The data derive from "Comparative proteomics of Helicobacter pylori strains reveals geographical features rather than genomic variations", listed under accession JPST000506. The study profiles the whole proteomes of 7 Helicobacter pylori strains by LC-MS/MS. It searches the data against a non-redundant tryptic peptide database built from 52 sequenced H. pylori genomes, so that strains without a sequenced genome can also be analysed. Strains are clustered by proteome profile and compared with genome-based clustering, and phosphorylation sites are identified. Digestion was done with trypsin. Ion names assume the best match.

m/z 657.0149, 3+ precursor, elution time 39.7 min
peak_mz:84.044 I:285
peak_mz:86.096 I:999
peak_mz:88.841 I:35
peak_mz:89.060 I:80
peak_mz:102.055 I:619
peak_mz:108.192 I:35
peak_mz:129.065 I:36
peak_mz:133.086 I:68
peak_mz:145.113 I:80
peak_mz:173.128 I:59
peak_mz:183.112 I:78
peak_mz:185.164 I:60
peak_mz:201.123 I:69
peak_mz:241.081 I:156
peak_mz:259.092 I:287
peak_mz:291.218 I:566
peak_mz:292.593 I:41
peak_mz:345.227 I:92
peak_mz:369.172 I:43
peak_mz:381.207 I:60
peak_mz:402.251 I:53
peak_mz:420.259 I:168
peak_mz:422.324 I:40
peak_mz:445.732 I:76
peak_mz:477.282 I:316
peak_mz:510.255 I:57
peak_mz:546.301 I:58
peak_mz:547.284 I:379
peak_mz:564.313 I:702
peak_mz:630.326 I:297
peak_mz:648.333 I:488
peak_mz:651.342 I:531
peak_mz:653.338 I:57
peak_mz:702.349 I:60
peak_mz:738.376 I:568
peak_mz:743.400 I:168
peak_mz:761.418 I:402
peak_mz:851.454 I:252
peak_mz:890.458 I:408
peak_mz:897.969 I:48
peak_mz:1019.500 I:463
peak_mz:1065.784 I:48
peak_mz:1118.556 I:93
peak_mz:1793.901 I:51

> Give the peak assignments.
291.218 = y1, 420.259 = y2, 477.282 = y3, 564.313 = y4, 651.342 = y5, 738.376 = y6, 851.454 = y7, 345.227 = b2, 547.284 = b4, 648.333 = b5, 761.418 = b6, 890.458 = b7, 1019.500 = b8, 1118.556 = b9, 402.251 = y2-H2O, 546.301 = y4-H2O, 630.326 = b5-H2O, 743.400 = b6-H2O, 173.128 = int(LS-CO), 183.112 = int(LS-H2O), 201.123 = int(LS), 241.081 = int(EE-H2O), 259.092 = int(EE), 84.044 = imm(E-H2O), 86.096 = imm(L/I), 102.055 = imm(E)

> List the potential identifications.
(itraq4)-SLSDTLEEVLSSSGEK(itraq4) 0.99

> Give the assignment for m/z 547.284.
m/z 547.284 is labelled b4, which refers to the first 4 residues (SLSD), charge 1+.

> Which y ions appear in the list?
y1, y2, y3, y4, y5, y6 and y7.